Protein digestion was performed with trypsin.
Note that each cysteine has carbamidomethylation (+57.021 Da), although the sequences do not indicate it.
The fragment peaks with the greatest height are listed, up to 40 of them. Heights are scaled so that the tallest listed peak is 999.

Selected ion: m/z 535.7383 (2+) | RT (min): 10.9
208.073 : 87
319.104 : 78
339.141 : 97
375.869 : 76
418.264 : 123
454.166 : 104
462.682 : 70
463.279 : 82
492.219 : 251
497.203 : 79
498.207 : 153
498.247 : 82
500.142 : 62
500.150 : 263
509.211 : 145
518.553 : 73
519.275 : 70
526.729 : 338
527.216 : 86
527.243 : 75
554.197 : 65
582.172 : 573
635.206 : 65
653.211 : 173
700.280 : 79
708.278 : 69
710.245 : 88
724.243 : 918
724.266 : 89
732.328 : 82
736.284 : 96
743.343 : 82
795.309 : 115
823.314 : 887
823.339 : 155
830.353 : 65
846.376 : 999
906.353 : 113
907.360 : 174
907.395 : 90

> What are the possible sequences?
SHNY(ph)AAVTK
Estimated probability: 99%

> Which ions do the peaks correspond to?
418.264  y4
732.328  y6
846.376  y7
492.219  y8^2
339.141  b3
582.172  b4
653.211  b5
724.243  b6
823.314  b7
462.682  b8^2
906.353  b8-18
454.166  b8-17^2
526.729  precursor-18^2
527.216  precursor-17^2
500.150  int NY(ph)AA

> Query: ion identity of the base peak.
m/z: 846.376 | Ion: y7 | Description: the last 7 residues (NYAAVTK), charge 1+

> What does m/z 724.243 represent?
m/z 724.243 is identified as b6, representing the first 6 residues (SHNYAA), charge 1+.